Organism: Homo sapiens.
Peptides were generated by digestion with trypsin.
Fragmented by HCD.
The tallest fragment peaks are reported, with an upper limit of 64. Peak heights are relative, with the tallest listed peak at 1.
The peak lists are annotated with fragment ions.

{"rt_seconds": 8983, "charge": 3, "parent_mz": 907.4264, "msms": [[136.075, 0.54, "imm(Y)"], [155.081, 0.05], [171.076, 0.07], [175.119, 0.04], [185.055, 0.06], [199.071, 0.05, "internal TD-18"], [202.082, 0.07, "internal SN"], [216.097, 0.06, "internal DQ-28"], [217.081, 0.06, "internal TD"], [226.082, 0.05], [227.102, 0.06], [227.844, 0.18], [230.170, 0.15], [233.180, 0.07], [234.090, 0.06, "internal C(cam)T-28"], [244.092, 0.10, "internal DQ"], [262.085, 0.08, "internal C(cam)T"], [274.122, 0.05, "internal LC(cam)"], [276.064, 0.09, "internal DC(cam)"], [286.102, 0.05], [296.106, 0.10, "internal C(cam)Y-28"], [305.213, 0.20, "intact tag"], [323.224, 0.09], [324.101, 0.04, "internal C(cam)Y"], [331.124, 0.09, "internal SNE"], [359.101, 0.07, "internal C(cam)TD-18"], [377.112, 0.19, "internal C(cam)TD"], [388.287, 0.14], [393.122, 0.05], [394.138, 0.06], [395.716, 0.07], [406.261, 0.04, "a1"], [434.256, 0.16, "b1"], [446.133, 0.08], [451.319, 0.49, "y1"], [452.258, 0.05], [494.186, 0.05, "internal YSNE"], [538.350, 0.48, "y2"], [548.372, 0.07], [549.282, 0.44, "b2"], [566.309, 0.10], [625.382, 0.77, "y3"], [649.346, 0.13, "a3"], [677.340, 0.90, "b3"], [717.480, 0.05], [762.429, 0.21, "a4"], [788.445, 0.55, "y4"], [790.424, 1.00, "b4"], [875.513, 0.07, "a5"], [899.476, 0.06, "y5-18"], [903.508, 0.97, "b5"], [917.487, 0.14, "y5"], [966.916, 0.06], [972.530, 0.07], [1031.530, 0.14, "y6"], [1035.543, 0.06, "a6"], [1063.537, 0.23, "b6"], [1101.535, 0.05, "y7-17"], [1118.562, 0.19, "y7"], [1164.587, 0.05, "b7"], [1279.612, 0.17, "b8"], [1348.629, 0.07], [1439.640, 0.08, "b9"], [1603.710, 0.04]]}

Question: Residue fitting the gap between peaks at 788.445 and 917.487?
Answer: The spacing comes out at 129.042. That corresponds to glutamate (E), residue mass 129.043.

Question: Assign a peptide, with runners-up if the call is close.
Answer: (tmtpro)-EDQLLC(cam)TDC(cam)YSNEYSSK(tmtpro)
Match confidence: 99%